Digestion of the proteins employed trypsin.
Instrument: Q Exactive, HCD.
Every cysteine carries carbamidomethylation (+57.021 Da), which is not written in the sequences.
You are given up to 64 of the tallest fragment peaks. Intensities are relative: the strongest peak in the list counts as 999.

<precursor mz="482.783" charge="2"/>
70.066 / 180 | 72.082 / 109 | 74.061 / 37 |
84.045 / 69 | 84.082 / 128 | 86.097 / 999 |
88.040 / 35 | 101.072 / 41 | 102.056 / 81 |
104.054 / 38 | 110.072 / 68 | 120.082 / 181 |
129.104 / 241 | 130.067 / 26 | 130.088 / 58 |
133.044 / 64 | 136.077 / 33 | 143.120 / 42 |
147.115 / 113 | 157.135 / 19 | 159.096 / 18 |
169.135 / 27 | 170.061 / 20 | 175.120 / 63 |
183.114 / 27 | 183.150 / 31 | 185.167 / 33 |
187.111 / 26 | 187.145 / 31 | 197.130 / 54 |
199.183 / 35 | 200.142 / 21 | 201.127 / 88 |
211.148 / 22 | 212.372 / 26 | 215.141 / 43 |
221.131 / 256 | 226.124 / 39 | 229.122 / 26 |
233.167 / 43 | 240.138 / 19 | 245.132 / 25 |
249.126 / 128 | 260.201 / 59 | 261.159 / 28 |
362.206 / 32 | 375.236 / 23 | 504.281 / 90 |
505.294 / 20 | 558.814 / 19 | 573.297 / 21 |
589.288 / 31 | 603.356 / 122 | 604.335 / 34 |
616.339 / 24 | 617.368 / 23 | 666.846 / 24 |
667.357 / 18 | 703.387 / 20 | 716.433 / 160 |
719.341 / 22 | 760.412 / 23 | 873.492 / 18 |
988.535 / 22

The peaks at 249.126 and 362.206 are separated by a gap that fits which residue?
Gap: 113.080 | Match: leucine or isoleucine (L/I) | Residue mass: 113.084

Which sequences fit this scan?
1) TFLVELSR [98%]

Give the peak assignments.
[(86.10, "Imm-L/I"), (221.13, "a2"), (120.08, "Imm-F"), (716.43, "y6"), (249.13, "b2"), (603.36, "y5"), (72.08, "Imm-V"), (504.28, "y4"), (102.06, "Imm-E"), (84.05, "Imm-E-H2O"), (175.12, "y1"), (233.17, "int. FL-CO"), (74.06, "a1"), (362.21, "b3"), (261.16, "int. FL"), (375.24, "y3")]

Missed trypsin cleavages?
The peptide contains none.